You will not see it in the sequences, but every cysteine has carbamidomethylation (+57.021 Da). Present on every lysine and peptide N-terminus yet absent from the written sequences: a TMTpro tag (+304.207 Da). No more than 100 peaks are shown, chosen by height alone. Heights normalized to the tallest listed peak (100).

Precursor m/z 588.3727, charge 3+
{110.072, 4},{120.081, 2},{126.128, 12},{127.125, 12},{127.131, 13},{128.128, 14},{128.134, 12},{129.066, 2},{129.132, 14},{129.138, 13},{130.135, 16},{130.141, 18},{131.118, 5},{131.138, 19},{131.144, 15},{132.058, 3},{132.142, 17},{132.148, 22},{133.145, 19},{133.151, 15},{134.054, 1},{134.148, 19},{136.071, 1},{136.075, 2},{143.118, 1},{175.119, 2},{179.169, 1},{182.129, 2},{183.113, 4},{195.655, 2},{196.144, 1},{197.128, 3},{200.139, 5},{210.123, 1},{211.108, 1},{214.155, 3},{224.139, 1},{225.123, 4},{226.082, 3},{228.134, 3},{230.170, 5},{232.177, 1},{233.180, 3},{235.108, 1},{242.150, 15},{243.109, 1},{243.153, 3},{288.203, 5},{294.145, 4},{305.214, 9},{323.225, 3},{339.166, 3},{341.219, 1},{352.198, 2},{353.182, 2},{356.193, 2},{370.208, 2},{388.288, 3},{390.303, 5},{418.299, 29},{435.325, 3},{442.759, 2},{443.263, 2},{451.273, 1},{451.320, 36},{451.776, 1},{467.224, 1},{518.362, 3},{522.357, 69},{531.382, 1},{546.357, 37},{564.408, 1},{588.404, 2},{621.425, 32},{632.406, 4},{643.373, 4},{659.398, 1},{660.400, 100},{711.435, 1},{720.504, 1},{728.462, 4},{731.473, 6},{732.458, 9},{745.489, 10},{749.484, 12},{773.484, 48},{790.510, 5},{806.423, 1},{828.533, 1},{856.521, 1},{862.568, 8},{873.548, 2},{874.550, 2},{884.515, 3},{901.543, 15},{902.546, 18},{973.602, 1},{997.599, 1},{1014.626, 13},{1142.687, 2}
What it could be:
#1 LQNLQLQVAK | very strong, 99%
PTMs: only the fixed ones
Formula: C67[13C]14H141N17[15N]4O21
Error: +0.0 ppm
Explained intensity: 86%
Backbone bonds with an ion: 9 of 9
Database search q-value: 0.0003
Source protein: Sterol carrier protein 2 (SCP2, A0A9F2WCJ2)
Fragment assignments: 451.320 is y1, 522.357 is y2, 621.425 is y3, 749.484 is y4, 862.568 is y5, 418.299 is b1, 546.357 is b2, 660.400 is b3, 773.484 is b4, 901.543 is b5, 1014.626 is b6, 1142.687 is b7, 731.473 is y4-H2O, 732.458 is y4-NH3, 973.602 is y6-NH3, 643.373 is b3-NH3, 884.515 is b5-NH3, 997.599 is b6-NH3, 390.303 is a1, 518.362 is a2, 632.406 is a3, 745.489 is a4, 873.548 is a5, 200.139 is int. NL-CO, 214.155 is int. LQ-CO, 228.134 is int. NL, 242.150 is int. LQ, 243.109 is int. QN, 341.219 is int. LQV, 356.193 is int. QNL, 370.208 is int. QLQ, 305.214 is whole tag, 126.128 is reporter, 127.125 is reporter, 127.131 is reporter, 128.128 is reporter, 128.134 is reporter, 129.132 is reporter, 129.138 is reporter, 130.135 is reporter, 130.141 is reporter, 131.138 is reporter, 131.144 is reporter, 132.142 is reporter, 132.148 is reporter, 133.145 is reporter, 133.151 is reporter, 134.148 is reporter, 243.153 is int. LQ iso1

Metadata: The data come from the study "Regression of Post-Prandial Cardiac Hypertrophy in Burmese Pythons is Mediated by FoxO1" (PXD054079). organism=Python bivittatus. Sample conditions: material: heart ventricle tissue; mixed: pooled feeding timepoints (TMT multiplex). Proteins were cut into peptides with trypsin. The instrument in this experiment was Q Exactive HF-X. These are deconvoluted peaks, so an ion of higher charge, the precursor included, can appear at its 1+ m/z.